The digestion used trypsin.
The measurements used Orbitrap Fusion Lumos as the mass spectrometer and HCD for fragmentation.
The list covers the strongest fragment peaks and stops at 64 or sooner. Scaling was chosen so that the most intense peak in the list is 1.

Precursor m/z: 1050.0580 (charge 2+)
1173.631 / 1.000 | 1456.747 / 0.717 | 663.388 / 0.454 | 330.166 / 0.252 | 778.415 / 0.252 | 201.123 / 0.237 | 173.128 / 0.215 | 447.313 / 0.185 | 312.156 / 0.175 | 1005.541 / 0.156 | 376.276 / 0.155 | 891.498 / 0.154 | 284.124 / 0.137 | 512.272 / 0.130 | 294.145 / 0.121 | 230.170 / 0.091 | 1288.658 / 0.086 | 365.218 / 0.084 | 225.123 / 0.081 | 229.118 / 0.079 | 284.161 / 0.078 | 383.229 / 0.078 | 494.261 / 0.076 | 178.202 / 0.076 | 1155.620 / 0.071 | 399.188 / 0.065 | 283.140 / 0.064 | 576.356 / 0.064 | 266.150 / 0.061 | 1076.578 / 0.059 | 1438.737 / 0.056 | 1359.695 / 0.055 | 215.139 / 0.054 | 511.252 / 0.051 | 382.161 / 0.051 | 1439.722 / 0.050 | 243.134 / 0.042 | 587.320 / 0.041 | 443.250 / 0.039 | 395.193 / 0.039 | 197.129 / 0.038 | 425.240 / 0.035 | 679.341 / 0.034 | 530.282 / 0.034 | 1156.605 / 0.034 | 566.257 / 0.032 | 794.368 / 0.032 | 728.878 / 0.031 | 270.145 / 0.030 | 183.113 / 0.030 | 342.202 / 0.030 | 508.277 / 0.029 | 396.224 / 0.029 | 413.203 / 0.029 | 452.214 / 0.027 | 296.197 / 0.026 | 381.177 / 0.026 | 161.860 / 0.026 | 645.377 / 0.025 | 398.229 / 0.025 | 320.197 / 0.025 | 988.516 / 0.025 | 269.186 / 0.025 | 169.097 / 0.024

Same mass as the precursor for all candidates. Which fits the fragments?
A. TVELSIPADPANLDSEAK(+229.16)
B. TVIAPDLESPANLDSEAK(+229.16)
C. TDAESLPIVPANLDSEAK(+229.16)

A. Matched b and y fragment ions: 18 for A, 11 for B and 10 for C.

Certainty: almost certain, 99%
Peaks accounted for: {"y1": 376.276, "y2": 447.313, "y3": 576.356, "y4": 663.388, "y5": 778.415, "y6": 891.498, "y7": 1005.541, "y8": 1076.578, "y9": 1173.631, "y9++": 587.320, "y10": 1288.658, "y11": 1359.695, "y12": 1456.747, "y12++": 728.878, "b2": 201.123, "b3": 330.166, "b4": 443.250, "b5": 530.282, "y4-H2O": 645.377, "y7-NH3": 988.516, "y9-H2O": 1155.620, "y9-NH3": 1156.605, "y12-H2O": 1438.737, "y12-NH3": 1439.722, "b2-H2O": 183.113, "b3-H2O": 312.156, "b4-H2O": 425.240, "b5-H2O": 512.272, "a2": 173.128, "internal PA": 169.097, "internal EL-CO": 215.139, "internal EL-H2O": 225.123, "internal VE": 229.118, "internal EL": 243.134, "internal PAN": 283.140, "internal PAD": 284.124, "internal VEL": 342.202, "internal PADP": 381.177, "internal PANL": 396.224, "internal PADPA": 452.214, "internal PANLD": 511.252, "internal PADPAN": 566.257, "cleaved tag": 230.170}